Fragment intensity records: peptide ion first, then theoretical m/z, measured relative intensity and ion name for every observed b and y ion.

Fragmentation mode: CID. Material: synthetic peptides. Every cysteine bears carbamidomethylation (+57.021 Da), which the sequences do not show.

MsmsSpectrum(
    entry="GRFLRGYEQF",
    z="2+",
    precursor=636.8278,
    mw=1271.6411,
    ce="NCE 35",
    msms=[(214.13,5,"b2"),(294.14,7,"y2"),(315.70,6,"b5 2+"),(344.21,5,"b6 2+"),(361.20,3,"b3"),(400.19,2,"y6 2+"),(423.19,3,"y3"),(425.74,10,"b7 2+"),(474.28,7,"b4"),(490.26,100,"b8 2+"),(530.27,2,"y8 2+"),(554.29,67,"b9 2+"),(586.25,2,"y4"),(608.32,7,"y9 2+"),(630.38,7,"b5"),(643.27,1,"y5"),(687.40,3,"b6"),(799.37,5,"y6"),(850.47,1,"b7"),(912.46,10,"y7"),(979.51,4,"b8"),(1059.53,22,"y8"),(1107.57,1,"b9")]
)

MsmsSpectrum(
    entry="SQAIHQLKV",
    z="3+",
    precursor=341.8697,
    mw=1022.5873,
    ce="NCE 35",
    msms=[(118.09,1,"y1"),(180.14,1,"y3 2+"),(216.10,26,"b2"),(244.17,1,"y4 2+"),(246.18,1,"y2"),(269.14,3,"b5 2+"),(287.14,3,"b3"),(312.70,9,"y5 2+"),(333.17,1,"b6 2+"),(359.27,1,"y3"),(369.24,12,"y6 2+"),(389.71,1,"b7 2+"),(400.22,1,"b4"),(404.76,100,"y7 2+"),(453.76,1,"b8 2+"),(468.78,6,"y8 2+"),(487.32,3,"y4"),(537.28,1,"b5"),(624.38,1,"y5"),(778.42,1,"b7"),(808.50,1,"y7")]
)

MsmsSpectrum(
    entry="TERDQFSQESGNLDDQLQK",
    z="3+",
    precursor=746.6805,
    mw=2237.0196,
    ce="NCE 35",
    msms=[(231.10,2,"b2"),(251.62,1,"b4 2+"),(275.17,11,"y2"),(315.65,1,"b5 2+"),(316.17,1,"y5 2+"),(387.20,5,"b3"),(388.26,17,"y3"),(389.18,4,"b6 2+"),(430.23,2,"y7 2+"),(432.70,6,"b7 2+"),(496.73,14,"b8 2+"),(502.23,8,"b4"),(516.31,29,"y4"),(559.28,12,"y10 2+"),(561.25,29,"b9 2+"),(604.76,44,"b10 2+"),(630.28,17,"b5"),(631.34,46,"y5"),(633.27,18,"b11 2+"),(687.83,9,"y12 2+"),(690.29,46,"b12 2+"),(731.34,14,"y13 2+"),(746.37,1,"y6"),(746.84,1,"b13 2+"),(777.35,34,"b6"),(804.35,33,"b14 2+"),(804.88,33,"y14 2+"),(859.45,45,"y7"),(861.86,14,"b15 2+"),(864.38,24,"b7"),(868.91,2,"y15 2+"),(925.89,26,"b16 2+"),(926.42,26,"y16 2+"),(973.49,55,"y8"),(982.44,41,"b17 2+"),(992.44,21,"b8"),(1004.47,7,"y17 2+"),(1030.52,46,"y9"),(1046.46,100,"b18 2+"),(1117.55,34,"y10"),(1121.49,21,"b9"),(1208.52,6,"b10"),(1246.59,14,"y11"),(1265.54,5,"b11"),(1374.65,1,"y12"),(1379.58,2,"b12"),(1461.68,1,"y13"),(1492.67,1,"b13"),(1607.69,1,"b14"),(1608.75,1,"y14"),(1722.72,1,"b15")]
)

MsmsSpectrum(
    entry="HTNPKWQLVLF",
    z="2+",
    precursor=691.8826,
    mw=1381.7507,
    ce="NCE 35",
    msms=[(239.11,6,"b2"),(279.17,8,"y2"),(353.16,8,"b3"),(378.24,1,"y3"),(382.70,2,"b6 2+"),(446.72,2,"b7 2+"),(450.21,2,"b4"),(467.28,3,"y7 2+"),(491.32,1,"y4"),(503.27,6,"b8 2+"),(552.80,65,"b9 2+"),(578.30,11,"b5"),(609.34,100,"b10 2+"),(619.38,3,"y5"),(623.35,2,"y10 2+"),(764.38,2,"b6"),(805.46,3,"y6"),(892.44,5,"b7"),(933.56,1,"y7"),(1005.53,7,"b8"),(1030.61,8,"y8"),(1104.59,15,"b9"),(1144.65,8,"y9"),(1217.68,2,"b10"),(1245.70,3,"y10")]
)

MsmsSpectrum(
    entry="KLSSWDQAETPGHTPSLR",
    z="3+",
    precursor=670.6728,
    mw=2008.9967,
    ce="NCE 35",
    msms=[(242.19,2,"b2"),(287.17,1,"y5 2+"),(288.20,2,"y2"),(329.22,1,"b3"),(355.70,4,"y6 2+"),(359.18,3,"b6 2+"),(375.24,6,"y3"),(384.21,2,"y7 2+"),(416.25,1,"b4"),(432.74,15,"y8 2+"),(472.29,15,"y4"),(483.26,23,"y9 2+"),(523.25,4,"b9 2+"),(573.34,10,"y5"),(583.30,6,"y11 2+"),(602.33,5,"b5"),(622.30,44,"b11 2+"),(647.33,11,"y12 2+"),(704.84,4,"y13 2+"),(710.39,5,"y6"),(717.36,7,"b6"),(719.34,6,"b13 2+"),(767.42,4,"y7"),(769.87,5,"b14 2+"),(797.88,7,"y14 2+"),(818.39,8,"b15 2+"),(841.40,6,"y15 2+"),(845.42,4,"b7"),(861.91,2,"b16 2+"),(864.47,26,"y8"),(884.92,100,"y16 2+"),(916.45,3,"b8"),(918.45,7,"b17 2+"),(941.46,14,"y17 2+"),(965.52,5,"y9"),(1045.49,8,"b9"),(1094.56,2,"y10"),(1146.54,9,"b10"),(1165.60,3,"y11"),(1243.60,1,"b11"),(1293.65,1,"y12"),(1408.68,1,"y13")]
)